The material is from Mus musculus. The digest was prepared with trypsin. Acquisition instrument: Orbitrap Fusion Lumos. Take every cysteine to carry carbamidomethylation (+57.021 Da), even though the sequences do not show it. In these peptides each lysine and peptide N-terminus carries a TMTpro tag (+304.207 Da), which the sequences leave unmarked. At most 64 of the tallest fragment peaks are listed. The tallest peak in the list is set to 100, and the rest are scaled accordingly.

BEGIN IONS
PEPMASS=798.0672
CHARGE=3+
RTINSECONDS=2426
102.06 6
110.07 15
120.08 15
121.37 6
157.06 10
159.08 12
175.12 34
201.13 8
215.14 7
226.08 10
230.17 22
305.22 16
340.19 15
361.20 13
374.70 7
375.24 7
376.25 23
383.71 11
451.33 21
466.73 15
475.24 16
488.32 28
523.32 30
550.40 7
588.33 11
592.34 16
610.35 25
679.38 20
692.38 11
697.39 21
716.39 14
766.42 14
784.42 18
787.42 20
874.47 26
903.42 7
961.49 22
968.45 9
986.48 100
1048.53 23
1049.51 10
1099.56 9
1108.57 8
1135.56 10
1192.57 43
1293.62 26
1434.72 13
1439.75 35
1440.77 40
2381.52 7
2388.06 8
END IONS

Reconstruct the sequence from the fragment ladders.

For precursor m/z 798.0672 and charge 3+: neutral mass 2391.180 Da.

y ladder (C-terminus first), start = water + proton (19.018):
y1 175.12: +156.10 = R
y2 361.20: +186.08 = W
y3 475.24: +114.04 = N
y4 588.33: +113.09 = L/I
y5 716.39: +128.06 = Q
y6 787.42: +71.03 = A
y7 874.47: +87.05 = S
y8 961.49: +87.02 = S
y9 1048.53: +87.04 = S
y10 1135.56: +87.03 = S
y11 1192.57: +57.01 = G
y12 1293.62: +101.05 = T
Last y -> MH+ (whole peptide): 1098.57 = a gap, not read here

The b series is read from the N-terminus and starts from a proton (1.007):
b1 376.25: +375.24 = A with the terminal +304.21
b2 523.32: +147.07 = F
b3 610.35: +87.03 = S
b4 697.39: +87.04 = S
b5 784.42: +87.03 = S
b7 986.48: +202.06 = maybe A + M, or D + S; order not shown
b8 1099.56: +113.08 = L/I

Putting the steps together: AFSSS<gap 202.06>LTGSSSSAQLNWR. This is not a full sequence. Any L could be I.

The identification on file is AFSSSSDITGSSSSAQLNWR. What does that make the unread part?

The gap of 202.06 is SD, calculated 202.059.
Its calculated mass is 2391.163 Da, and the precursor gives 2391.180.

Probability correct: 0.99
Ions assigned:
| m/z | ion |
|---|---|
| 986.48 | b7+ |
| 1192.57 | y11+ |
| 175.12 | y1+ |
| 523.32 | b2+ |
| 1293.62 | y12+ |
| 874.47 | y7+ |
| 610.35 | b3+ |
| 1048.53 | y9+ |
| 376.25 | b1+ |
| 961.49 | y8+ |
| 697.39 | b4+ |
| 679.38 | b4-H2O+ |
| 787.42 | y6+ |
| 784.42 | b5+ |
| 305.22 | tag ion |
| 592.34 | b3-H2O+ |
| 475.24 | y3+ |
| 120.08 | imm F |
| 716.39 | y5+ |
| 766.42 | b5-H2O+ |
| 361.20 | y2+ |
| 159.08 | int TG |
| 588.33 | y4+ |
| 1135.56 | y10+ |
| 1099.56 | b8+ |
| 215.14 | int IT |